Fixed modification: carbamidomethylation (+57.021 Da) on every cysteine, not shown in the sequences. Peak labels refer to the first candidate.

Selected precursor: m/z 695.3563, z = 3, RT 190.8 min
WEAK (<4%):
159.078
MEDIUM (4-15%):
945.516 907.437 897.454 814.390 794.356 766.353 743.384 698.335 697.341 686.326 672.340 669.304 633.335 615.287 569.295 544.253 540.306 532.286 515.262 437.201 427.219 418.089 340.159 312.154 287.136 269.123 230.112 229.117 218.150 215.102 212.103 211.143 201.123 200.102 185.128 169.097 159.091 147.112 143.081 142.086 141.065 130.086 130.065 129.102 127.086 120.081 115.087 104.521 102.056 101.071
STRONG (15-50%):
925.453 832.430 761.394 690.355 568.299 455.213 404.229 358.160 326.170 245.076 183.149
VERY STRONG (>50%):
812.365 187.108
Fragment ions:
101.071,Q immonium
102.056,E immonium
115.087,int. AA-CO
129.102,y1-H2O+
130.086,y1-NH3+
141.065,int. GT-H2O
143.081,int. AA
147.112,y1+
159.078,int. GT
159.091,W immonium
183.149,int. PL-CO
185.128,int. IA
187.108,a2+
200.102,int. AAG
201.123,y2-NH3+
211.143,int. PL
212.103,int. TQ-H2O
215.102,b2+
218.150,y2+
229.117,int. LD
230.112,int. TQ
245.076,int. DE
269.123,int. GTQ-H2O
287.136,int. GTQ
312.154,b3+
326.170,int. PLD
358.160,int. LDE
404.229,y3+
455.213,int. PLDE
515.262,y4-NH3+
532.286,y4+
568.299,int. PLDEI
633.335,y5+
669.304,b6+
672.340,y6-H2O+
690.355,y6+
697.341,int. PLDEIE
743.384,y7-H2O+
761.394,y7+
832.430,y8+
945.516,y9+
Match: DVPLDEIEDLIAAGTQWAK (very strong, 99%)
Modified residues: none
Chemical formula: C93H146N22O32
Intensity explained: 73%
Backbone bonds with an ion: 12 of 18
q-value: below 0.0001
Protein: Aspartate-semialdehyde dehydrogenase (asd, A0ABR4RDB9)
Protein positions: 291-309
Protein's organism: Bordetella bronchiseptica
Precursor neutral mass: 2083.047 Da
Order not shown by the fragments: D1-V2, L4-E6, I7-L10

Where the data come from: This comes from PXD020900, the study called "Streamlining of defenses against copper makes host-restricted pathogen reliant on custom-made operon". The sample was sourced from Bordetella bronchiseptica. The study examines how Bordetella species cope with copper excess. Bacteria grown in Stainer-Scholte medium with or without 2 mM CuSO4 were analysed by shotgun proteomics of soluble and insoluble fractions to find copper-induced proteins. The sample: material: cells; medium: Stainer-Scholte medium. Protein digestion was performed with trypsin. The measurements were made on Q Exactive.